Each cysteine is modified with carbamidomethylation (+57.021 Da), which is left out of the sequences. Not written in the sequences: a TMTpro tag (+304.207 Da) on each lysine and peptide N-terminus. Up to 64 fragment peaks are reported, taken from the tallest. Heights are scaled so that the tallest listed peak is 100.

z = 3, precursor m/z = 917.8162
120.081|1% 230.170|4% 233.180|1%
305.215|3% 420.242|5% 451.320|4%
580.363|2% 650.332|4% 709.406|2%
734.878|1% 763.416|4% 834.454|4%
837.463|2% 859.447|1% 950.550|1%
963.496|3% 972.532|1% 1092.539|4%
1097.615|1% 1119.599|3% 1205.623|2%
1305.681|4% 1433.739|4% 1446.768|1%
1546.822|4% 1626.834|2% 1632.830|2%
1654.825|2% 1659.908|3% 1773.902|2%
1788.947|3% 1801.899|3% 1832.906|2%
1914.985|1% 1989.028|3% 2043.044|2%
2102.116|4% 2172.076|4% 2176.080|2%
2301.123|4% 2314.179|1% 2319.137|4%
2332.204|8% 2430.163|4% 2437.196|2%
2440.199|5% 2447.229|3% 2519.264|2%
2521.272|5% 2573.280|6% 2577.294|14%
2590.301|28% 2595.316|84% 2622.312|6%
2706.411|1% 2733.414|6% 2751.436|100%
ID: unidentified
Observed mass: 2750.427 Da

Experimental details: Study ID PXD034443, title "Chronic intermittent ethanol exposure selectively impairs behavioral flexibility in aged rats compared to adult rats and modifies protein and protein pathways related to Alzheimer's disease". The sample derives from Rattus norvegicus. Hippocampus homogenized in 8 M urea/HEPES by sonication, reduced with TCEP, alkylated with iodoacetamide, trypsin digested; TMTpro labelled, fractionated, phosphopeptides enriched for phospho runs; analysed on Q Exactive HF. Sample details: material: hippocampus; time: young adult (8 weeks old at start); tmt mix: ethanol gavage and water gavage rats; fraction: 2. The protein sample was treated with trypsin for digestion. Mass spectrometer: Q Exactive HF.